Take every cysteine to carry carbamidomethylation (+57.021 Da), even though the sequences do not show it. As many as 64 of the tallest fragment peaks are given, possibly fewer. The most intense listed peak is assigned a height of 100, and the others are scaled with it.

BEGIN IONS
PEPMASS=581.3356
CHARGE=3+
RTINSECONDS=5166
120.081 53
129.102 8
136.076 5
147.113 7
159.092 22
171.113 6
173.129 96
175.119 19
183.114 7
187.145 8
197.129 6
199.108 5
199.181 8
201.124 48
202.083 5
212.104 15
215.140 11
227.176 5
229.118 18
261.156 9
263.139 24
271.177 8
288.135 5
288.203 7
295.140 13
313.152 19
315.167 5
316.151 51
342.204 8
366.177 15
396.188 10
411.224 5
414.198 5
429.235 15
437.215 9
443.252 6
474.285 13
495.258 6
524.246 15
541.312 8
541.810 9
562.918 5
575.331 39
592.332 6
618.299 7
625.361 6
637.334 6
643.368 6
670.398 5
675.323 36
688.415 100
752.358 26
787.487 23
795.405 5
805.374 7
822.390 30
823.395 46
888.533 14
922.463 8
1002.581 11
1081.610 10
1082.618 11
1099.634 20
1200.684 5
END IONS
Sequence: SLDLITPNTVLTWIR
ID confidence: firm, 99%
Modifications: none | Monoisotopic mass: 1740.9774 Da | Error: +4.3 ppm | Backbone bonds with an ion: 13 of 14 | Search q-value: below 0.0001 | Neutral mass: 1740.985 Da
Peak identities: y1 175.119; y2 288.203; y3 474.285; y4 575.331; y5 688.415; y6 787.487; y7 888.533; y8 1002.581; y9 1099.634; y10 1200.684; b2 201.124; b3 316.151; b4 429.235; b6 643.368; y2-NH3 271.177; y5-H2O 670.398; y9-H2O 1081.610; y9-H2O++ 541.312; y9-NH3++ 541.810; y10-NH3++ 592.332; b2-H2O 183.114; b4-H2O 411.224; b6-H2O 625.361; a2 173.129; internal-TP-CO 171.113; internal-IT-CO 187.145; internal-IT-H2O 197.129; internal-TP 199.108; internal-LI-CO 199.181; internal-PN 212.104; internal-IT 215.140; internal-LI 227.176; internal-TW 288.135; internal-TPN-H2O 295.140; internal-TPN 313.152; internal-NTV 315.167; internal-LDL 342.204; internal-TPNT 414.198; internal-DLIT 443.252; imm(W) 159.092; y9-H2O M+1 1082.618
Probably mixed in: DLHASLDAVFGGNWNK (3+), giving y1 147.113; b2 229.118; y2 261.156; b3 366.177; b4 437.215; b5 524.246; y5 618.299; b6 637.334; y6 675.323; b7 752.358; y7 822.390; b8 823.395; b9 922.463

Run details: Enzyme: trypsin. Fragmented using HCD.